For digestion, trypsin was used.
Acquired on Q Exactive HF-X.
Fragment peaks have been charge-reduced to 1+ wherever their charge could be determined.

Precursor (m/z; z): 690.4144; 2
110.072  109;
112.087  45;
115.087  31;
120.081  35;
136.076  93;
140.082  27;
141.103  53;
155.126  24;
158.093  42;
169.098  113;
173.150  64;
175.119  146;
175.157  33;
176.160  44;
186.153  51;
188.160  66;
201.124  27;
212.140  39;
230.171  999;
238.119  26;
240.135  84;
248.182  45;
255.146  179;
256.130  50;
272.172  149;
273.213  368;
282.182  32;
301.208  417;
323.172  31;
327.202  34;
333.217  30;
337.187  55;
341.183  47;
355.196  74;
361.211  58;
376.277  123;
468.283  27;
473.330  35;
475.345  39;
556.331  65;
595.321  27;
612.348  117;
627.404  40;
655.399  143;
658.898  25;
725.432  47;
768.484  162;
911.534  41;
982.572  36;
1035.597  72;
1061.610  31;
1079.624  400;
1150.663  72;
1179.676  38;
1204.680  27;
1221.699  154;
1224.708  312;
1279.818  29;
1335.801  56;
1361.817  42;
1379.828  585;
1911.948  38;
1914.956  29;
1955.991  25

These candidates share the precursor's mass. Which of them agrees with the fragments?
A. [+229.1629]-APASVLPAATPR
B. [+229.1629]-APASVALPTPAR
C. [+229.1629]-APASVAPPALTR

A

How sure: 0.99
Interpreted peaks:
whole tag	230.17
prec	1379.83
b1	301.21
y11	1079.62
a1	273.21
y2-NH3	255.15
b6	768.48
y2	272.17
y1	175.12
b5	655.40
y6	612.35
int. PAA	240.14
int. PASV	355.20
b4	556.33
int. PAS	256.13
y7	725.43
int. PAAT	341.18
immonium R-NH3	112.09
y1-NH3	158.09
y9	911.53
a5	627.40
y10	982.57
int. LPA	282.18
y11-H2O	1061.61
y6-NH3	595.32
int. PASVL	468.28
int. PAS-H2O	238.12